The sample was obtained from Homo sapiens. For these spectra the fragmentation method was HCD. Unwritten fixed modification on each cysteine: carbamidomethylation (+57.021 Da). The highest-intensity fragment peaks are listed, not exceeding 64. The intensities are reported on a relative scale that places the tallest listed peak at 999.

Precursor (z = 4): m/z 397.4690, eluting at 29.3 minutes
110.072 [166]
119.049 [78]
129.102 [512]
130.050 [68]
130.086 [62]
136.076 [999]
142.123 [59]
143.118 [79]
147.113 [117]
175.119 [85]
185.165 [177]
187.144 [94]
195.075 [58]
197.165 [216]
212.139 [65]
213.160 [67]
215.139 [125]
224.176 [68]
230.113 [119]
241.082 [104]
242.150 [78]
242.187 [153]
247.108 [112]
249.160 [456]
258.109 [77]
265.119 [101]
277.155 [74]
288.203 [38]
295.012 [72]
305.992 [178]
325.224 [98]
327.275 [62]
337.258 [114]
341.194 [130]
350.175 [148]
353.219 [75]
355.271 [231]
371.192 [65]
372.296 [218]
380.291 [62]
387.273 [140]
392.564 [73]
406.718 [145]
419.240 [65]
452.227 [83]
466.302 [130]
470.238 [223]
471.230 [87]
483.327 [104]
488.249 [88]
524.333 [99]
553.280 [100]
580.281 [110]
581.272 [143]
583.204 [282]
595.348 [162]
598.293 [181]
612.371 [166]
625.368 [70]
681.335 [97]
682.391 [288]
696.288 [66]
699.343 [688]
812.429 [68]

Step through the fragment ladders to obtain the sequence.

The precursor ion at m/z 397.4690 carries charge 4+, so its neutral mass is 1585.847 Da.

y series (read from the C-terminus; start 19.018, water plus a proton):
y1 147.113: +128.095 = K
y3 341.194: +194.081 = a gap, perhaps G + H
y4 470.238: +129.044 = E
y5 598.293: +128.055 = Q
y6 699.343: +101.050 = T
y7 812.429: +113.086 = L/I
MH+ - last y ion: 774.43 = an open gap

The b series goes from the N-terminus, and its starting value is a proton (1.007):
b2 242.187: +241.180 = a gap, perhaps K + L/I
b3 355.271: +113.084 = L/I
b4 483.327: +128.056 = Q
b5 612.371: +129.044 = E

Between the cleavages of b 612.371 and y 812.429, by the precursor mass: 163.06 = Y

Result: [241.180]LQEYLTQE[194.081]K, incomplete where a mass is shown. I and L are not distinguished.

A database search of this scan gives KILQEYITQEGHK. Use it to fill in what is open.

241.180 = KI (calculated 241.179)
194.081 = GH (calculated 194.080)
Total: 1585.846 Da calculated, 1585.847 Da from the precursor.

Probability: 0.99
Fragment ions:
  110.07 H immonium
  129.10 y1-H2O
  130.09 y1-NH3
  136.08 Y immonium
  147.11 y1
  187.14 int(IT-CO)
  215.14 int(IT)
  224.18 b2-H2O
  230.11 int(TQ)
  242.15 int(LQ)
  242.19 b2
  249.16 int(YI-CO)
  258.11 int(QE)
  277.16 int(YI)
  327.28 a3
  337.26 b3-H2O
  341.19 y3
  350.18 y6^2
  355.27 b3
  371.19 int(LQE)
  406.72 y7^2
  452.23 y4-H2O
  466.30 b4-NH3
  470.24 y4
  483.33 b4
  488.25 y8^2
  580.28 y5-H2O
  581.27 y5-NH3
  595.35 b5-NH3
  598.29 y5
  612.37 b5
  681.34 y6-H2O
  699.34 y6
  812.43 y7